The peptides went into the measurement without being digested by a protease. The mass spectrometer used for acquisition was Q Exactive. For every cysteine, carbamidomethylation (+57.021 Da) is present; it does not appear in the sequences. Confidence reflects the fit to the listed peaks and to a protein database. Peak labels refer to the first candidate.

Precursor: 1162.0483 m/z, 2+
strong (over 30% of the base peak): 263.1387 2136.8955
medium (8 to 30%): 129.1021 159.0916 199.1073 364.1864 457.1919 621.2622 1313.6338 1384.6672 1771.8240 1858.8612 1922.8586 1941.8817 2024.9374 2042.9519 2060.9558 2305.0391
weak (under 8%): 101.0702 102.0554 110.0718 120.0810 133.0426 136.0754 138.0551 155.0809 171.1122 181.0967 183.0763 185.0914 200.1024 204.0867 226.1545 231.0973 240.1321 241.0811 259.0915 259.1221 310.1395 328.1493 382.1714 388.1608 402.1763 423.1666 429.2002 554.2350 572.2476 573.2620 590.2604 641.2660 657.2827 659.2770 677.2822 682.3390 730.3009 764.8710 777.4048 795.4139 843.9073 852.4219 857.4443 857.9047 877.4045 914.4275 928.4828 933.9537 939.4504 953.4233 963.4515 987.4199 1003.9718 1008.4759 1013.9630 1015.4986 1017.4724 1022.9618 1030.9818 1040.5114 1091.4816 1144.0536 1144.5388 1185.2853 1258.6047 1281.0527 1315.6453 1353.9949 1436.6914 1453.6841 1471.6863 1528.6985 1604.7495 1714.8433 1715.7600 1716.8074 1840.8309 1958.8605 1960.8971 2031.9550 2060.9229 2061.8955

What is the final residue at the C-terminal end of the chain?
Phenylalanine, symbol F.

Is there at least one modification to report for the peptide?
No reportable modification.

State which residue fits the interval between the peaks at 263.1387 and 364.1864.
Delta = 101.0477; match: threonine (T) (residue mass 101.0477).

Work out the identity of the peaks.
y2 = 263.1387; b20-H2O = 2042.9519; b4 = 457.1919; b20 = 2060.9558; y3 = 364.1864; b17 = 1771.8240; b19-H2O = 1941.8817; b13 = 1384.6672; b2 = 199.1073; imm W = 159.0916; b18 = 1858.8612; b12 = 1313.6338; b14 = 1471.6863; imm F = 120.0810; int(PK) = 226.1545; a4 = 429.2002; int(EE-H2O) = 241.0811; b3-H2O = 310.1395; a2 = 171.1122; imm C(cam) = 133.0426; b7 = 795.4139; int(EE) = 259.0915; imm E = 102.0554; b18-H2O = 1840.8309; b16(2+) = 857.9047; b2-H2O = 181.0967; b3 = 328.1493; b14-H2O = 1453.6841; b6 = 682.3390; b7-H2O = 777.4048; b20(2+) = 1030.9818; b15(2+) = 764.8710; b10 = 1040.5114; y18(2+) = 933.9537; b17-H2O(2+) = 877.4045; int(ASGW) = 402.1763; int(SGWG) = 388.1608; int(TE) = 231.0973

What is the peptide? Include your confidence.
PTEEPKLGSTCLASGWGSTTPF
Reliability: 99%

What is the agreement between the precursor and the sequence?
With a calculated m/z of 1162.0492, the error comes to -0.8 ppm.

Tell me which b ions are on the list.
b2, b3, b4, b6, b7, b10, b12, b13, b14, b15, b16, b17, b18 and b20.